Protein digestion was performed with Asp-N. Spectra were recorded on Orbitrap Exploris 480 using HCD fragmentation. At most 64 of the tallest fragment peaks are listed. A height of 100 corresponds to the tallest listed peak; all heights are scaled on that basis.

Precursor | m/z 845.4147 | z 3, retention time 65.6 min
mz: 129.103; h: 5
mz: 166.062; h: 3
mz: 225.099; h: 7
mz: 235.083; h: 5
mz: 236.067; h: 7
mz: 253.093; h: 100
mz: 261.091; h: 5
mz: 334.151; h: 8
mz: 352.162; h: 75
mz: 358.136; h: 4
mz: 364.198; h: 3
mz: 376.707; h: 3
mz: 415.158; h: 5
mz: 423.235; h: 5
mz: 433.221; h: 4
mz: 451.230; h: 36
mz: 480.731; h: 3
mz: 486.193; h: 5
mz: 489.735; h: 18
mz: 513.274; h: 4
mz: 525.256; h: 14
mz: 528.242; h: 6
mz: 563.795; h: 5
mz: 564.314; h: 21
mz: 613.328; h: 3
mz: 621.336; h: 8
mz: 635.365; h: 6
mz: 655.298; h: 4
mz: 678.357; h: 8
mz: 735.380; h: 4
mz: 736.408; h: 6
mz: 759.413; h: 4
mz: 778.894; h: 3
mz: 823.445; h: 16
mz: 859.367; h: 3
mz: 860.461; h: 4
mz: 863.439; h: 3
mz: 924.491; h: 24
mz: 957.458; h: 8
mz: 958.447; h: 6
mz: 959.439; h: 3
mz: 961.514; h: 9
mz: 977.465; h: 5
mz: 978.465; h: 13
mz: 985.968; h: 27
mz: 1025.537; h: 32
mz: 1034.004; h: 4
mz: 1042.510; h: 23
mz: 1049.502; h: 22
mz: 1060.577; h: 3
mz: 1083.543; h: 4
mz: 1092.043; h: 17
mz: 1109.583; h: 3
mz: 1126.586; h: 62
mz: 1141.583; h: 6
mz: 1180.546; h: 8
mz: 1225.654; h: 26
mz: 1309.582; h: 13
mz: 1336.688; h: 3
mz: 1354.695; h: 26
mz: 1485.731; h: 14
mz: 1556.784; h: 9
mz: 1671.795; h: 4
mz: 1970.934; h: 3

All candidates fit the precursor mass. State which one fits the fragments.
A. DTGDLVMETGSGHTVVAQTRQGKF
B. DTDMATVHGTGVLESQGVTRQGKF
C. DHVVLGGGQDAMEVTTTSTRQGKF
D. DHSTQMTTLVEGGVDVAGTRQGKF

Chosen: C (DHVVLGGGQDAMEVTTTSTRQGKF).

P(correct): 0.99
Peak identities: a2 at 225.099; b2-18 at 235.083; b2 at 253.093; internal ME at 261.091; b3-18 at 334.151; b3 at 352.162; internal GGQD at 358.136; a4 at 423.235; b4-18 at 433.221; b4 at 451.230; b10-18^2 at 480.731; b10^2 at 489.735; y9^2 at 513.274; b11^2 at 525.256; y10^2 at 563.795; b5 at 564.314; y11^2 at 613.328; b6 at 621.336; y5 at 635.365; b13^2 at 655.298; b7 at 678.357; b8 at 735.380; y6 at 736.408; y14^2 at 778.894; y7 at 823.445; b9 at 863.439; y8 at 924.491; y18^2 at 957.458; y19-17^2 at 977.465; b10 at 978.465; y19^2 at 985.968; y9 at 1025.537; y20-17^2 at 1034.004; y20^2 at 1042.510; b11 at 1049.502; y21-17^2 at 1083.543; y21^2 at 1092.043; y10 at 1126.586; y22^2 at 1141.583; b12 at 1180.546; y11 at 1225.654; b13 at 1309.582; y12-18 at 1336.688; y12 at 1354.695; y13 at 1485.731; y14 at 1556.784; y15 at 1671.795; y19 at 1970.934